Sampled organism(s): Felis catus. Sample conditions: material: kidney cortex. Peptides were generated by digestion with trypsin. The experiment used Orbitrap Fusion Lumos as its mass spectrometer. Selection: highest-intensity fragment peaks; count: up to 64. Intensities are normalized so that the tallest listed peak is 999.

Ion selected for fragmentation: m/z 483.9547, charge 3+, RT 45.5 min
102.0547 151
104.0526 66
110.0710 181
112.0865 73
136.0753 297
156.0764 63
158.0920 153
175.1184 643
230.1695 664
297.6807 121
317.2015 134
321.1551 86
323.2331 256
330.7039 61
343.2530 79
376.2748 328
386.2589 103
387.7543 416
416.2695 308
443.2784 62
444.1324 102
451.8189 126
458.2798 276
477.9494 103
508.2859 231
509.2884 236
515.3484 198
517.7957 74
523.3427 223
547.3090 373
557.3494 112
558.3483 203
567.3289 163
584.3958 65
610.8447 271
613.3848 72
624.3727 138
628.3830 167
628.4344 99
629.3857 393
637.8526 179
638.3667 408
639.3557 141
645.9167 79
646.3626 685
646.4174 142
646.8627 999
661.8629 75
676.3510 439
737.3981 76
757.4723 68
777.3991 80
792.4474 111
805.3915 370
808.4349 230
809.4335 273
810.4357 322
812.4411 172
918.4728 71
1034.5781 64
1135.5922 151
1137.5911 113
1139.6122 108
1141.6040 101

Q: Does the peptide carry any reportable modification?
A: Yes, the peptide is modified: a TMT 6/10/11-plex tag on the N-terminus and a TMT 6/10/11-plex tag on K7.

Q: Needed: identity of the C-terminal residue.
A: It is arginine (R).

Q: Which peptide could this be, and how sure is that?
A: (+229.16)-SVMEELK(+229.16)R (confidence 99%)

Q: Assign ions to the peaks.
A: 230.17 is cleaved tag | 175.12 is y1 | 676.35 is b4 | 387.75 is y4(2+) | 638.37 is b7(2+) | 547.31 is b3 | 805.39 is b5 | 416.27 is b2 | 323.23 is y3(2+) | 515.35 is y2-NH3 | 567.33 is y7(2+) | 158.09 is y1-NH3 | 102.05 is imm. E | 317.20 is b1 | 477.95 is p-H2O(3+) | 628.43 is y3-NH3 | 777.40 is a5 | 517.80 is y6(2+) | 112.09 is imm. R-NH3 | 918.47 is b6 | 757.47 is y4-NH3 | 104.05 is imm. M | 1034.58 is y6

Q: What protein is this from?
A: Mago homolog B, exon junction complex subunit (MAGOHB, A0ABI7YFL0), residues 57 to 64; number of other genes with the same peptide: 1.